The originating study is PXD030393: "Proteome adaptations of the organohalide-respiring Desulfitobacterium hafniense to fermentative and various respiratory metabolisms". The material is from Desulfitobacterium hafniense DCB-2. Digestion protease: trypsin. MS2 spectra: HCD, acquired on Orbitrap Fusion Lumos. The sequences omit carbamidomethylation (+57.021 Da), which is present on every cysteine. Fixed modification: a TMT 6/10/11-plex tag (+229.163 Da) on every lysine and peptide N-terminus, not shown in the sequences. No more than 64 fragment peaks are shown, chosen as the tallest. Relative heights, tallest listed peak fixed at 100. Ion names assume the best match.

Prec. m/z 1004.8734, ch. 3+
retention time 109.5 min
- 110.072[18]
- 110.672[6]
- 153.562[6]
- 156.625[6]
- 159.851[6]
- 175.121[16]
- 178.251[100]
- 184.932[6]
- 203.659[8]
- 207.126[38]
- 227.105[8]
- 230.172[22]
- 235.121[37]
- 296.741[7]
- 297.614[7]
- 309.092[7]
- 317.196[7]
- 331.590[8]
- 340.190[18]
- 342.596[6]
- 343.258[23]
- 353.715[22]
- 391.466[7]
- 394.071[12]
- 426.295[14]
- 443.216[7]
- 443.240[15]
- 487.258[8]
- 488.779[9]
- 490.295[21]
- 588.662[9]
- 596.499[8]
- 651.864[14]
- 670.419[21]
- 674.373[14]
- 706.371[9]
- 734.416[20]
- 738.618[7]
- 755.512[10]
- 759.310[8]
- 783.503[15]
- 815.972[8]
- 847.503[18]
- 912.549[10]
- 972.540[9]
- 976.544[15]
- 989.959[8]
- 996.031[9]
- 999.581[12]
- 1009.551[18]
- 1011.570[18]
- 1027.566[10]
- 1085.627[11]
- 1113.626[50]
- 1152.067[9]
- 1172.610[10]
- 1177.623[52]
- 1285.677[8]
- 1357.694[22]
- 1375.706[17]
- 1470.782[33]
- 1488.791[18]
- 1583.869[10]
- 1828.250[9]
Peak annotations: 110.072 imm. H | 175.121 y1 | 230.172 intact tag | 317.196 y3 | 343.258 b1 | 426.295 b2-CH4SO | 487.258 int. PFIE | 490.295 b2 | 670.419 b4-CH4SO | 706.371 b10++ | 734.416 b4 | 783.503 b5-CH4SO | 847.503 b5 | 912.549 b6-CH4SO | 976.544 b6 | 999.581 b7-CH4SO | 1009.551 y9-H2O | 1027.566 y9 | 1113.626 b8-CH4SO | 1172.610 y10-H2O | 1177.623 b8 | 1357.694 y12-H2O | 1375.706 y12 | 1470.782 y13-H2O | 1488.791 y13 | 1583.869 y14-H2O
Peptide candidates:
- LM[Oxidation]PFIESNPHLLGQYP[Oxidation]EILNQAAR (uncertain, 60%)
Neutral mass: 3011.598 Da